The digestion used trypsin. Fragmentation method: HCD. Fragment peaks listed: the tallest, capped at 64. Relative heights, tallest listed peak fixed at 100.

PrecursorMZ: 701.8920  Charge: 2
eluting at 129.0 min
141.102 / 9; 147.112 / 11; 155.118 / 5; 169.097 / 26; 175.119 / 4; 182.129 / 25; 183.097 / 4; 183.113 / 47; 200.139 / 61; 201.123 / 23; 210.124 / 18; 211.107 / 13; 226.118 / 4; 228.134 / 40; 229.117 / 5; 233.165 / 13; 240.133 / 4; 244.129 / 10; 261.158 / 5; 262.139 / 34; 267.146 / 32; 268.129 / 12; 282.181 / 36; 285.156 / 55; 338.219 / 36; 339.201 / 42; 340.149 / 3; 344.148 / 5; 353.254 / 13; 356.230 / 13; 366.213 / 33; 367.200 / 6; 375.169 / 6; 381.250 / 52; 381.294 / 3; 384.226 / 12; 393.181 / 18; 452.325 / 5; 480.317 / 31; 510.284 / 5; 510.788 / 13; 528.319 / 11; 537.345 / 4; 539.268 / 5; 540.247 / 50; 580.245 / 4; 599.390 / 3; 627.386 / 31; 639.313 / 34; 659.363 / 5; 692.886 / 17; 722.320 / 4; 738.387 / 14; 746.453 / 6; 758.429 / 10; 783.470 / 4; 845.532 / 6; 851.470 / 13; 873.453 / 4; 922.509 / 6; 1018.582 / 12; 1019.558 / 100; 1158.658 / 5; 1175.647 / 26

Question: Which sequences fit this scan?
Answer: QVGVPALVVFMN[Deamidated]K
Confidence in the match: confident

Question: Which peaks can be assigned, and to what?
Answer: y9 = 1019.558, a2 = 200.139, b3 = 285.156, int. VPAL = 381.250, y4 = 540.247, b2 = 228.134, int. PAL = 282.181, y2 = 262.139, y5 = 639.313, b4-H2O = 366.213, b3-H2O = 267.146, int. PALVV = 480.317, int. PALVVF = 627.386, y11 = 1175.647, int. PA = 169.097, y3 = 393.181, b2-H2O = 210.124, prec-H2O^2 = 692.886, y6 = 738.387, b2-NH3 = 211.107, a4 = 356.230, y7 = 851.470, b3-NH3 = 268.129, b4 = 384.226, y1 = 147.112, y2-H2O = 244.129, int. PA-CO = 141.102, y8 = 922.509, b4-NH3 = 367.200, b8-H2O = 746.453, b9-H2O = 845.532, y3-H2O = 375.169, y9^2 = 510.284